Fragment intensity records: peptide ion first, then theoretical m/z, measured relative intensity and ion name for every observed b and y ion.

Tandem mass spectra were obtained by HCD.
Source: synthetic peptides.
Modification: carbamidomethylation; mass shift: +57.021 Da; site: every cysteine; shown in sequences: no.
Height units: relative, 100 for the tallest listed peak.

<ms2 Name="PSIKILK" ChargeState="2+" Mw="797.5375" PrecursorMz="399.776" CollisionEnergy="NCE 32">
<mz_values>147.113 185.092 260.197 270.181 298.176 326.723 351.250 373.281 426.271 501.376 539.355 614.460 652.439 701.492</mz_values>
<intensity_values>51 34 28 12 16 1 6 32 22 29 26 29 9 100</intensity_values>
<assignment>"y1" "b2" "y2" "b5(2+)" "b3" "b6(2+)" "y6(2+)" "y3" "b4" "y4" "b5" "y5" "b6" "y6"</assignment>
</ms2>

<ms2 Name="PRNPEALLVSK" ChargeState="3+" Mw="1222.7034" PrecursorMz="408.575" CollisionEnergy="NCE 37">
<mz_values>147.113 184.606 223.652 233.132 234.145 254.161 297.653 333.172 333.213 368.204 389.714 446.297 465.257 559.381 594.299 630.419 665.337 759.461 778.421 891.505</mz_values>
<intensity_values>23 6 1 8 77 29 12 7 32 100 1 18 3 7 32 9 29 1 11 2</intensity_values>
<assignment>"y1" "b3(2+)" "y4(2+)" "b4(2+)" "y2" "b2" "b5(2+)" "b6(2+)" "y3" "b3" "b7(2+)" "y4" "b4" "y5" "b5" "y6" "b6" "y7" "b7" "b8"</assignment>
</ms2>

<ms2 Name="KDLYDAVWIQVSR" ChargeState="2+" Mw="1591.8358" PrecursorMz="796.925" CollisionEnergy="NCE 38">
<mz_values>175.119 244.129 262.151 357.213 361.219 489.278 520.277 602.362 635.304 706.341 788.441 805.409 887.510 958.547 991.488 1073.574 1236.637 1349.721 1464.748</mz_values>
<intensity_values>30 44 15 24 10 24 12 35 12 7 89 7 46 100 4 86 58 32 29</intensity_values>
<assignment>"y1" "b2" "y2" "b3" "y3" "y4" "b4" "y5" "b5" "b6" "y6" "b7" "y7" "y8" "b8" "y9" "y10" "y11" "y12"</assignment>
</ms2>

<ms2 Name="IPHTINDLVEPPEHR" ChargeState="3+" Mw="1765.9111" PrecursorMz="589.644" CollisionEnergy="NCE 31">
<mz_values>175.119 211.144 269.640 312.178 318.167 396.206 452.748 538.273 635.326 764.369 791.405 863.437 904.489 1003.557 1132.600</mz_values>
<intensity_values>14 4 4 11 49 13 5 26 100 31 27 15 35 12 6</intensity_values>
<assignment>"y1" "b2" "y4(2+)" "y2" "y5(2+)" "b7(2+)" "b8(2+)" "y4" "y5" "y6" "b7" "y7" "b8" "b9" "b10"</assignment>
</ms2>

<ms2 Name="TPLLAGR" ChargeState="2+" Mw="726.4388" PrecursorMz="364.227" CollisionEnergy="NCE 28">
<mz_values>175.119 199.108 232.140 265.176 303.178 312.192 313.703 416.262 425.276 496.313 529.346 626.398</mz_values>
<intensity_values>5 19 7 2 37 13 100 83 2 1 76 18</intensity_values>
<assignment>"y1" "b2" "y2" "y5(2+)" "y3" "b3" "y6(2+)" "y4" "b4" "b5" "y5" "y6"</assignment>
</ms2>

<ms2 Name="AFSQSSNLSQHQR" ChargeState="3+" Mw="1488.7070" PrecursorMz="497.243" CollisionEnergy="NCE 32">
<mz_values>175.119 219.113 220.622 284.651 303.178 306.145 328.167 384.709 440.236 441.731 485.247 528.763 568.295 592.792 636.308 655.327 709.842 768.411 882.454 969.486 1056.518</mz_values>
<intensity_values>20 45 3 1 27 7 5 7 37 10 24 72 27 15 100 79 4 21 20 20 45</intensity_values>
<assignment>"y1" "b2" "y3(2+)" "y4(2+)" "y2" "b3" "y5(2+)" "y6(2+)" "y3" "y7(2+)" "y8(2+)" "y9(2+)" "y4" "y10(2+)" "y11(2+)" "y5" "y12(2+)" "y6" "y7" "y8" "y9"</assignment>
</ms2>

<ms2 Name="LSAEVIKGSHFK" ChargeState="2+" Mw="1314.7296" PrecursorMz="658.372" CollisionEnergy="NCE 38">
<mz_values>147.113 201.123 294.181 401.203 431.240 500.271 575.294 601.830 703.389 816.473 915.541 1044.584</mz_values>
<intensity_values>100 57 61 43 30 32 90 51 92 85 30 38</intensity_values>
<assignment>"y1" "b2" "y2" "b4" "y3" "b5" "y5" "y11(2+)" "y6" "y7" "y8" "y9"</assignment>
</ms2>

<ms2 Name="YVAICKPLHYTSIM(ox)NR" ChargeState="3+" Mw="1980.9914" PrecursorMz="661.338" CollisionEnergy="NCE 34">
<mz_values>175.119 263.139 334.176 436.197 447.260 519.245 541.794 549.281 575.787 624.314 636.313 688.361 737.361 768.377 824.919 860.437 900.424 909.971 1037.483 1082.582 1150.567 1247.620 1375.715</mz_values>
<intensity_values>15 100 54 6 2 30 2 6 2 38 35 26 49 41 20 77 49 6 21 2 7 63 3</intensity_values>
<assignment>"y1" "b2" "b3" "y3" "b4" "y8(2+)" "b9(2+)" "y4" "y9(2+)" "y10(2+)" "y5" "y11(2+)" "y6" "y12(2+)" "y13(2+)" "y14(2+)" "y7" "y15(2+)" "y8" "b9" "y9" "y10" "y11"</assignment>
</ms2>

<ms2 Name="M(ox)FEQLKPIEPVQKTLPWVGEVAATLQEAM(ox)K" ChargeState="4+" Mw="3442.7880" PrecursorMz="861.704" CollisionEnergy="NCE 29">
<mz_values>147.113 294.148 295.111 365.185 418.713 424.154 494.228 552.212 566.789 615.315 622.286 664.850 665.296 728.879 735.371 789.752 793.391 836.418 843.450 890.444 899.992 907.455 978.492 1041.558 1058.559 1077.561 1132.571 1184.125 1263.625</mz_values>
<intensity_values>23 27 34 41 11 29 39 33 15 20 58 8 55 8 57 13 23 96 61 11 28 100 96 23 13 36 51 21 24</intensity_values>
<assignment>"y1" "y2" "b2" "y3" "y7(2+)" "b3" "y4" "b4" "b9(2+)" "b10(2+)" "y5" "b11(2+)" "b5" "b12(2+)" "y6" "b20(3+)" "b6" "y7" "b14(2+)" "b7" "b15(2+)" "y8" "y9" "b17(2+)" "y19(2+)" "y10" "b9" "b20(2+)" "y12"</assignment>
</ms2>

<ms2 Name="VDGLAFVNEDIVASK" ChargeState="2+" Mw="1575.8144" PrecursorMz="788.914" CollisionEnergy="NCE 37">
<mz_values>147.113 215.103 234.145 272.124 305.182 385.208 404.250 438.227 456.245 517.334 603.314 632.361 761.404 875.447 974.515 1121.584 1192.621</mz_values>
<intensity_values>10 39 22 100 35 6 37 2 3 17 4 13 10 27 23 20 17</intensity_values>
<assignment>"y1" "b2" "y2" "b3" "y3" "b4" "y4" "y8(2+)" "b5" "y5" "b6" "y6" "y7" "y8" "y9" "y10" "y11"</assignment>
</ms2>

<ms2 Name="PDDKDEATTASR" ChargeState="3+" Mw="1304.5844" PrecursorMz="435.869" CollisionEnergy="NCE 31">
<mz_values>175.119 262.151 328.114 333.188 350.643 434.236 535.283 547.260 604.773 606.321 850.390</mz_values>
<intensity_values>28 20 13 49 20 100 89 26 31 39 23</intensity_values>
<assignment>"y1" "y2" "b3" "y3" "b6(2+)" "y4" "y5" "y10(2+)" "y11(2+)" "y6" "y8"</assignment>
</ms2>